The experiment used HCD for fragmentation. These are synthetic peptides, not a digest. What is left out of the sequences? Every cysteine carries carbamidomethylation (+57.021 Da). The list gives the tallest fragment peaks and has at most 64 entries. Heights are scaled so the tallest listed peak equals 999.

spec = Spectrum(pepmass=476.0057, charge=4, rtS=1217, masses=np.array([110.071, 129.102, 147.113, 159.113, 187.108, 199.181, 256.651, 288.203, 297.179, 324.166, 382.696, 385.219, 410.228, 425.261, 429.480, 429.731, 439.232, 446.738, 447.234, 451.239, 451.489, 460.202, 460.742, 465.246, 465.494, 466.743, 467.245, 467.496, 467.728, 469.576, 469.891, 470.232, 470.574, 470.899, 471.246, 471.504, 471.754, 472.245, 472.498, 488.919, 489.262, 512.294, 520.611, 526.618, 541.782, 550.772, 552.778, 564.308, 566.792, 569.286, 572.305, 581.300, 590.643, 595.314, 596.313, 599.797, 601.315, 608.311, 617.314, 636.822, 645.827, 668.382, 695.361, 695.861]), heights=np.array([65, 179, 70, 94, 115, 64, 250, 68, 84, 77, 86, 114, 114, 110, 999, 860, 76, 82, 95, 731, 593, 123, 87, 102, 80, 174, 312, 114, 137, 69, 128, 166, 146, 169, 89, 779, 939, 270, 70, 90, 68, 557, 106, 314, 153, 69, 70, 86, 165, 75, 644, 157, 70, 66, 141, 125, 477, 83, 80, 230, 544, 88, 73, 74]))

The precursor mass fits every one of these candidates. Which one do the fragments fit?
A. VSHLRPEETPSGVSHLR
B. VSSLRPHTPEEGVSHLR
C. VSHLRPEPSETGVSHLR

C. Matched ions (b and y): 17 for A, 11 for B and 19 for C.

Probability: 99%
Assigned peaks: 110.07 is imm(H); 159.11 is a2+; 187.11 is b2+; 256.65 is y4++; 288.20 is y2+; 297.18 is b5++; 324.17 is b3+; 385.22 is y7++; 410.23 is b7++; 425.26 is y3+; 429.48 is y15++++; 429.73 is y15++++ isotope; 451.24 is y16++++; 451.49 is y16++++ isotope; 471.50 is parent-H2O++++; 471.75 is parent-NH3++++; 488.92 is y13+++; 512.29 is y4+; 526.62 is y14+++; 541.78 is y10++; 566.79 is b10++; 572.31 is y15+++; 601.32 is y16+++; 608.31 is b11-H2O++; 617.31 is b11++; 636.82 is b12-H2O++; 645.83 is b12++; 668.38 is y6+; 695.36 is b13++; 695.86 is b13++ isotope